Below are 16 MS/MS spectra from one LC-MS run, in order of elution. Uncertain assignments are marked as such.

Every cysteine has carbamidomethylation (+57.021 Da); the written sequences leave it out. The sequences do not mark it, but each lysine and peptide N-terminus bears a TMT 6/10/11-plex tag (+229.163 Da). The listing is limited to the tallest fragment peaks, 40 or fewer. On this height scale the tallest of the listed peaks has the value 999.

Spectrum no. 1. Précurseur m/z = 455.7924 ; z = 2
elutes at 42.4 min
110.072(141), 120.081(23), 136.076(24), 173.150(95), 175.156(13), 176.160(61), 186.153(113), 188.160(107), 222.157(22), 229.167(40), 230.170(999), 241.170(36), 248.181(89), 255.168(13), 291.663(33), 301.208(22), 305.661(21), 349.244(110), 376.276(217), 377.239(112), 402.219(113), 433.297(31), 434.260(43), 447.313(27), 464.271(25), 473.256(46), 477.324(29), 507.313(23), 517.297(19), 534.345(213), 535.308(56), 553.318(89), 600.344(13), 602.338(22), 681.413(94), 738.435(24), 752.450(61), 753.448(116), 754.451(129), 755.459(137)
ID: no confident match
Neutral mass: 909.570 Da

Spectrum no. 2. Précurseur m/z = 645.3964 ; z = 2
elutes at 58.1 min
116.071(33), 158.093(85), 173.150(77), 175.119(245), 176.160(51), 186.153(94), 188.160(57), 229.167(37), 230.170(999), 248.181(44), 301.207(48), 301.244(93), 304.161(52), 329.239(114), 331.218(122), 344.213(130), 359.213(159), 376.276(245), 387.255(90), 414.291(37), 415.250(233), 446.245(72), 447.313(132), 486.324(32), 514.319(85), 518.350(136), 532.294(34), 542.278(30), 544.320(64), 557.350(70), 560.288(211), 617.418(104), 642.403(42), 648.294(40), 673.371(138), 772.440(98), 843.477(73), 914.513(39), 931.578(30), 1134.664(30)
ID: ESNIVAAK
How sure: very likely
Molecular formula: C51[13C]8H102N12[15N]2O17; Precursor error: +2.0 ppm; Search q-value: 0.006; Neutral mass: 1288.778 Da
Peak annotations: 230.17 (tag ion) | 331.22 (a1) | 359.21 (b1) | 376.28 (y1) | 446.25 (b2) | 447.31 (y2) | 518.35 (y3) | 532.29 (a3) | 542.28 (b3-H2O) | 560.29 (b3) | 617.42 (y4) | 673.37 (b4) | 772.44 (b5) | 843.48 (b6) | 914.51 (b7) | 931.58 (y7)

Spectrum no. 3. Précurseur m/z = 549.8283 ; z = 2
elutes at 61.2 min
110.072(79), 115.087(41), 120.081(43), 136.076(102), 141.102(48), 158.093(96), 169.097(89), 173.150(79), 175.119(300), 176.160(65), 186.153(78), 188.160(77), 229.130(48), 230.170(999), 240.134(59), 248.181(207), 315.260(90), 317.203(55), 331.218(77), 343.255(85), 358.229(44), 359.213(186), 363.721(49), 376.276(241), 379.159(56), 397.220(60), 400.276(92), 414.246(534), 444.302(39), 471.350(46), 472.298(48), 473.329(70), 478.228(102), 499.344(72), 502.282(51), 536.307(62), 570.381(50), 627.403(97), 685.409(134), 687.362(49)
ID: LGVADPAAR
How sure: very likely
Molecular formula: C45[13C]4H84N13[15N]O14; Precursor error: +2.2 ppm; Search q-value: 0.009; Organism: Emiliania huxleyi; Neutral mass: 1097.642 Da
Peak annotations: 158.09 (y1-NH3) | 175.12 (y1) | 229.13 (y2-NH3) | 230.17 (tag ion) | 240.13 (internal PAA) | 315.26 (a1) | 343.26 (b1) | 397.22 (y4-NH3) | 400.28 (b2) | 414.25 (y4) | 471.35 (a3) | 499.34 (b3) | 570.38 (b4) | 685.41 (b5)

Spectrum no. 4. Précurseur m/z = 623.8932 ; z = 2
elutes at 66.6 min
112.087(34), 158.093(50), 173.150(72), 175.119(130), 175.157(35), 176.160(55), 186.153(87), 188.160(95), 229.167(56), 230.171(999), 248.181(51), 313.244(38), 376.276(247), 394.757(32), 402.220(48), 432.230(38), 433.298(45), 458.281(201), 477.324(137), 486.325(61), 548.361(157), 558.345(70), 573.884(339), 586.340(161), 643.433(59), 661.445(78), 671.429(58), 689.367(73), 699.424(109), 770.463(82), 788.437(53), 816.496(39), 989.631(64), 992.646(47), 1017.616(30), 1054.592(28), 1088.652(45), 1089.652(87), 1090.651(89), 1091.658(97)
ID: DAGILATK
How sure: likely
Neutral mass: 1245.772 Da
Peak annotations: 230.17 (tag ion) | 376.28 (y1) | 477.32 (y2) | 548.36 (y3) | 558.35 (a4) | 586.34 (b4) | 643.43 (y4-H2O) | 661.45 (y4) | 671.43 (a5) | 699.42 (b5) | 770.46 (b6)

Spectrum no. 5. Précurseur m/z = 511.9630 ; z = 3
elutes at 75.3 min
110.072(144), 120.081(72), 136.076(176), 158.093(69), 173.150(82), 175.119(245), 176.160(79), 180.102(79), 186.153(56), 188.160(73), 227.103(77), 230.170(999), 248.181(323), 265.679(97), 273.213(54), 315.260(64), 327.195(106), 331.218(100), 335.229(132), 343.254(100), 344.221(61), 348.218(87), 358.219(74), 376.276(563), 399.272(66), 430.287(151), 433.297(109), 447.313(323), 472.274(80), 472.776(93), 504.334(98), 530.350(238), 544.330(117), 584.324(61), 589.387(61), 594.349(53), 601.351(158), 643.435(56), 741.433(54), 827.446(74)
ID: TVNGPEIM(ox)AK
How sure: near certain
Molecular formula: C61[13C]8H118N14[15N]2O20S; Precursor error: +2.2 ppm; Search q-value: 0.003; Neutral mass: 1532.867 Da
Peak annotations: 230.17 (tag ion) | 331.22 (b1) | 376.28 (y1) | 430.29 (b2) | 447.31 (y2) | 530.35 (y3-CH4SO) | 544.33 (b3) | 584.32 (b4-NH3) | 594.35 (y3) | 601.35 (b4) | 643.44 (y4-CH4SO) | 827.45 (b6)

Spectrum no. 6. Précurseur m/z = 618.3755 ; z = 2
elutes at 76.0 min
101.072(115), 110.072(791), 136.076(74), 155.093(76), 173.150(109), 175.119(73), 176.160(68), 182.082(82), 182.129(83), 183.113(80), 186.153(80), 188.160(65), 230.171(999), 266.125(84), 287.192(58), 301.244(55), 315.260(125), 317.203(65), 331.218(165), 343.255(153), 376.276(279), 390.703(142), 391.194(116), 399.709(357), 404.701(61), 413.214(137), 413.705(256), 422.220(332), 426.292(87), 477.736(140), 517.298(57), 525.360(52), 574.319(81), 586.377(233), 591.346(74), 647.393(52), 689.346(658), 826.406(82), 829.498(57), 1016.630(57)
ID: LM(ox)VAAEK
How sure: toss-up
Neutral mass: 1234.736 Da
Peak annotations: 230.17 (tag ion) | 315.26 (a1) | 343.26 (b1) | 376.28 (y1) | 426.29 (b2-CH4SO) | 525.36 (b3-CH4SO) | 586.38 (precursor-CH4SO(2+)) | 647.39 (y4) | 829.50 (y6-CH4SO)

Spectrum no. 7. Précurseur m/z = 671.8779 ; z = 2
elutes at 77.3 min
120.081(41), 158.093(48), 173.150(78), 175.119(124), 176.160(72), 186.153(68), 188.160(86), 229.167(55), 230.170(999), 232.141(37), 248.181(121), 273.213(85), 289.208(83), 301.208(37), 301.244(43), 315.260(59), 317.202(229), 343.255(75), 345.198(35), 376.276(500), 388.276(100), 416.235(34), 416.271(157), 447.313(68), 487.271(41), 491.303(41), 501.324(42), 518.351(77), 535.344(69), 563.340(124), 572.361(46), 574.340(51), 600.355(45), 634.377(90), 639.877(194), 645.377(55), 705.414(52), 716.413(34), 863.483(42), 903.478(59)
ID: SVFAAM(ox)DK
How sure: very likely
Molecular formula: C54[13C]8H101N11[15N]2O17S; Precursor error: +3.3 ppm; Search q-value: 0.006; Organism: Emiliania huxleyi; Neutral mass: 1341.741 Da
Peak annotations: 120.08 (imm F) | 230.17 (tag ion) | 289.21 (a1) | 317.20 (b1) | 376.28 (y1) | 388.28 (a2) | 416.27 (b2) | 491.30 (y2) | 535.34 (a3) | 563.34 (b3) | 574.34 (y3-CH4SO) | 634.38 (b4) | 639.88 (precursor-CH4SO(2+)) | 645.38 (y4-CH4SO) | 705.41 (b5) | 716.41 (y5-CH4SO) | 863.48 (y6-CH4SO) | 903.48 (b7-CH4SO)

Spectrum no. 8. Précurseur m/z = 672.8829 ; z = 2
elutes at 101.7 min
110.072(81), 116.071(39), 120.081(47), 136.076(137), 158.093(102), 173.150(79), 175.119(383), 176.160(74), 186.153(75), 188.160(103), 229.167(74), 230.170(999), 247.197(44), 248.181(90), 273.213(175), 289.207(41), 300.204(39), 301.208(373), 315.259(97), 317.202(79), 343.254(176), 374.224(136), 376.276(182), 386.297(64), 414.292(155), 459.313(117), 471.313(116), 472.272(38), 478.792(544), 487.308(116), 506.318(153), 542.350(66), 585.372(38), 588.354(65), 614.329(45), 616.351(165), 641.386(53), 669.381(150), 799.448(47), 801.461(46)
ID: none found
Neutral mass: 1343.751 Da

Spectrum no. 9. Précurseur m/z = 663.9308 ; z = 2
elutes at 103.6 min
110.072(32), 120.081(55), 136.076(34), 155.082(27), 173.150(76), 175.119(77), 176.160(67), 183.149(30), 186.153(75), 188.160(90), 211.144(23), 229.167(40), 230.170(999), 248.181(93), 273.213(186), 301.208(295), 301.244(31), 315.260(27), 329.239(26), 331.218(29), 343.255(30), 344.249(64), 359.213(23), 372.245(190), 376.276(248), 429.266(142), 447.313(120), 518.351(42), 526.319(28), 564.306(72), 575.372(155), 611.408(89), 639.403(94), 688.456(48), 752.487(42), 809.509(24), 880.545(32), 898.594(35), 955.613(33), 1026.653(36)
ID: unknown
Neutral mass: 1325.847 Da

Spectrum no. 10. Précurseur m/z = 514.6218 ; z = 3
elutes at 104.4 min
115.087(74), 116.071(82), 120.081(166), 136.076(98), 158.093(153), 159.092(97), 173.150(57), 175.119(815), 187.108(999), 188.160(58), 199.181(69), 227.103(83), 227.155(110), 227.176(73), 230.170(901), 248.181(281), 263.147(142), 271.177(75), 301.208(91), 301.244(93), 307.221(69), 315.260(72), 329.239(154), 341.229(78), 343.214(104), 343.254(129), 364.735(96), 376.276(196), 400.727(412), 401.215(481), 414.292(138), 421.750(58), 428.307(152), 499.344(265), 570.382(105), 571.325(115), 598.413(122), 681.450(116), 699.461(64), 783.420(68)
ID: AIRDDLLDPER
How sure: very likely
Molecular formula: C63[13C]4H113N18[15N]O22; Precursor error: +1.5 ppm; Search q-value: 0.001; Organism: Emiliania huxleyi; Neutral mass: 1540.844 Da
Peak annotations: 158.09 (y1-NH3) | 175.12 (y1) | 230.17 (tag ion) | 301.21 (b1) | 343.21 (b4(2+)) | 400.73 (b5(2+)) | 401.22 (y3) | 414.29 (b2) | 571.33 (b8(2+)) | 783.42 (b5-NH3)

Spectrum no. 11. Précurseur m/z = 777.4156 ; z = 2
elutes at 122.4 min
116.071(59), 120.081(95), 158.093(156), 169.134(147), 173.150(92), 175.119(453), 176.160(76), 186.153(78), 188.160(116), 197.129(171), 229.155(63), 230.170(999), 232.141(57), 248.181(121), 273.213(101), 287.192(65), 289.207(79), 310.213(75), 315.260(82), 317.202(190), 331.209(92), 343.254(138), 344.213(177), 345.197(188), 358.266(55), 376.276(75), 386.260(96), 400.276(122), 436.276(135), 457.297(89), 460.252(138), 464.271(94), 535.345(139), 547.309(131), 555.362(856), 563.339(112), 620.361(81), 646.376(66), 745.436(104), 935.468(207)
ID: SFM(ox)VSSDPVIAR
How sure: toss-up
Neutral mass: 1552.817 Da
Peak annotations: 120.08 (imm F) | 158.09 (y1-NH3) | 175.12 (y1) | 230.17 (tag ion) | 289.21 (a1) | 310.21 (internal PVI) | 317.20 (b1) | 436.28 (a2) | 464.27 (b2) | 547.31 (b3-CH4SO) | 555.36 (y5) | 646.38 (b4-CH4SO) | 935.47 (b7-CH4SO)

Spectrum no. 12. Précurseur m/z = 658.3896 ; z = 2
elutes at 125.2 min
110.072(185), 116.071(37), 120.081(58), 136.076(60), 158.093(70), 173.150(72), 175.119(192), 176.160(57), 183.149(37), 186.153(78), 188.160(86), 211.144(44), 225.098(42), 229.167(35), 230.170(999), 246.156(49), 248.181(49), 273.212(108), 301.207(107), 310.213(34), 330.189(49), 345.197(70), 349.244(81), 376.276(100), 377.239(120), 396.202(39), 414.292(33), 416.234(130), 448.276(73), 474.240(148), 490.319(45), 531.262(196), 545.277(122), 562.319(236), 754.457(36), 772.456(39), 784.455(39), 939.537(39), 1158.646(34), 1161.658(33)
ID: FANPLVAAQR
How sure: likely
Neutral mass: 1314.765 Da
Peak annotations: 120.08 (imm F) | 158.09 (y1-NH3) | 175.12 (y1) | 230.17 (tag ion) | 310.21 (internal PLV) | 349.24 (a1) | 377.24 (b1) | 448.28 (b2) | 562.32 (b3) | 754.46 (y7) | 772.46 (b5) | 939.54 (y9)

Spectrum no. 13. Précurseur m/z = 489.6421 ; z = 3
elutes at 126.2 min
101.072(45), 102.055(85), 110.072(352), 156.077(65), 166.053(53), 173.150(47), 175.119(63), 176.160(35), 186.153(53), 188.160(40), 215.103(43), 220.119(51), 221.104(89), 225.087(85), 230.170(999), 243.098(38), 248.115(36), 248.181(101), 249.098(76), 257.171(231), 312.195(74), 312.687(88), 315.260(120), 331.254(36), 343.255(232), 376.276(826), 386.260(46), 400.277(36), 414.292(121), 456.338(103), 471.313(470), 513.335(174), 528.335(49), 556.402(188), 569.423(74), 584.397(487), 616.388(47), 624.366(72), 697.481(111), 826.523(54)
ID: LAGLLEQHK
How sure: toss-up
Alternatives: LAGLIEQHK (toss-up)
The sequence fits with Ile and with Leu.
Neutral mass: 1465.904 Da
Peak annotations for the first candidate: 101.07 (imm Q) | 102.06 (imm E) | 110.07 (imm H) | 230.17 (tag ion) | 257.17 (y2(2+)) | 312.69 (y3-NH3(2+)) | 315.26 (a1) | 343.26 (b1) | 376.28 (y1) | 414.29 (b2) | 471.31 (b3) | 513.34 (y2) | 556.40 (a4) | 584.40 (b4) | 624.37 (y3-NH3) | 697.48 (b5) | 826.52 (b6)

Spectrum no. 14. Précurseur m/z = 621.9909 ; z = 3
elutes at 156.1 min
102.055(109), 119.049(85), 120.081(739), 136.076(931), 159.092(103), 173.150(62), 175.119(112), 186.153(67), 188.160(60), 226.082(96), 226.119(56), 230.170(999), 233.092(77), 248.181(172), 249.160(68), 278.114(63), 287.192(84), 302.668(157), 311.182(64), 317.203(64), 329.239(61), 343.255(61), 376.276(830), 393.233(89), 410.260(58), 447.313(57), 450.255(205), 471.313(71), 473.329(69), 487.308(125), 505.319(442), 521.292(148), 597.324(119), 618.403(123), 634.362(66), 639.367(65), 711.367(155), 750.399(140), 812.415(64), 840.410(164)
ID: GYFNELYNEEK
How sure: near certain
Molecular formula: C80[13C]8H128N16[15N]2O26; Precursor error: +2.8 ppm; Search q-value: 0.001; Neutral mass: 1862.951 Da
Peak annotations: 102.06 (imm E) | 120.08 (imm F) | 136.08 (imm Y) | 230.17 (tag ion) | 278.11 (internal YN) | 287.19 (b1) | 376.28 (y1) | 450.26 (b2) | 487.31 (y2-H2O) | 505.32 (y2) | 597.32 (b3) | 634.36 (y3) | 711.37 (b4) | 812.42 (a5) | 840.41 (b5)

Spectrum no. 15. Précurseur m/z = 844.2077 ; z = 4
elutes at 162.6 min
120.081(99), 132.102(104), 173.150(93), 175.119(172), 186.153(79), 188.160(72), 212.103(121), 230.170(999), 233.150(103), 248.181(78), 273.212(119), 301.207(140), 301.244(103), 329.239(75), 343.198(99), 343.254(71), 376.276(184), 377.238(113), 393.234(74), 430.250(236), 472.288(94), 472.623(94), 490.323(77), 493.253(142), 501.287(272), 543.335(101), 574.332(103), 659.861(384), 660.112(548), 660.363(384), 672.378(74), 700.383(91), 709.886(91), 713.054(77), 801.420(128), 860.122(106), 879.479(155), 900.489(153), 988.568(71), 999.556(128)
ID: no peptide assigned
Neutral mass: 3372.802 Da

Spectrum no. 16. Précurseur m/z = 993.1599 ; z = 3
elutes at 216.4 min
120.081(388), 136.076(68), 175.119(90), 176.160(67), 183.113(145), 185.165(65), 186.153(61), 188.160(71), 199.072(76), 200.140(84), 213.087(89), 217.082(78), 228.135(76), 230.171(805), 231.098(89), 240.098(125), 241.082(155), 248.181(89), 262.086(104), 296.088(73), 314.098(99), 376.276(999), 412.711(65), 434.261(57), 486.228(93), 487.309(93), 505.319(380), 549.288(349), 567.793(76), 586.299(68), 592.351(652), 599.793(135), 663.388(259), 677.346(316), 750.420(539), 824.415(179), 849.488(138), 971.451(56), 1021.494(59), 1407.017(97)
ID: none found
Neutral mass: 2976.458 Da

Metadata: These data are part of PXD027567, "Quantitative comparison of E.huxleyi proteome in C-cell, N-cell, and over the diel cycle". Sample source (organism): Emiliania huxleyi. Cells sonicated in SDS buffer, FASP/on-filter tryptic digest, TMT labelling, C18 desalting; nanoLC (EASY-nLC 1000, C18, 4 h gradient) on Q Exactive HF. Digested with trypsin. Which instrument and fragmentation? Q Exactive HF and HCD.